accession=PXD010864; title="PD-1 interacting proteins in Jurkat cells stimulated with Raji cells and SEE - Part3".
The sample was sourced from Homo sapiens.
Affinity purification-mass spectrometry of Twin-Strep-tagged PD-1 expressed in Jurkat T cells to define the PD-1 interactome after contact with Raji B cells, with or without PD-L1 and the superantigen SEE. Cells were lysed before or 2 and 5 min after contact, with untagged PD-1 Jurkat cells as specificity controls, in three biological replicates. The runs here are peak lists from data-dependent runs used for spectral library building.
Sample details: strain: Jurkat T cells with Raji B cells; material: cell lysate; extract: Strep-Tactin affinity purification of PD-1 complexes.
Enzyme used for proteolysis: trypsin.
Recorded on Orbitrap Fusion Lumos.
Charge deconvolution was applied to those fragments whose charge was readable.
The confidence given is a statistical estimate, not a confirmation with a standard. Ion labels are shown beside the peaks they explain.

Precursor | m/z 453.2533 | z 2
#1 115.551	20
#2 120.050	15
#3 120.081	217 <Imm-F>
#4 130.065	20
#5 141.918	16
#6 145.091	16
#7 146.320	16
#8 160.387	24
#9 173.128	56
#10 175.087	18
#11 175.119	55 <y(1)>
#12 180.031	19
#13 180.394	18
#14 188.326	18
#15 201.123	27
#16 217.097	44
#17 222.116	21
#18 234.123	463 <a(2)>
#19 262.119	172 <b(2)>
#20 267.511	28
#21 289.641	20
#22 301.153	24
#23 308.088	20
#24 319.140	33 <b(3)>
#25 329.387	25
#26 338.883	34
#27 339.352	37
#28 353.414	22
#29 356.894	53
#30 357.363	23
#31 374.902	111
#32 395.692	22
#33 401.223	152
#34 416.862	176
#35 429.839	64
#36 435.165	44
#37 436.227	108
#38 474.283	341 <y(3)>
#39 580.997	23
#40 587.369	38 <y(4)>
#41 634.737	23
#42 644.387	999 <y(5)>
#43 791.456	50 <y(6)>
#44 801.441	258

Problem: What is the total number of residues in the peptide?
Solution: A total of 7 residues.

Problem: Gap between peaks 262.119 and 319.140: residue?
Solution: The difference is 57.021, which corresponds to glycine (G), residue mass 57.021.

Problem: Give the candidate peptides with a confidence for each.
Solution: NFGIWLR [high, 95%]

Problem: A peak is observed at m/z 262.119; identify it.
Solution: m/z 262.119 is b(2): the first 2 residues (NF), charge 1+.

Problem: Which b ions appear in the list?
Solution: b2 and b3.

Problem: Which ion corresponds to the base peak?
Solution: m/z 644.387 = y(5); the last 5 residues (GIWLR), charge 1+.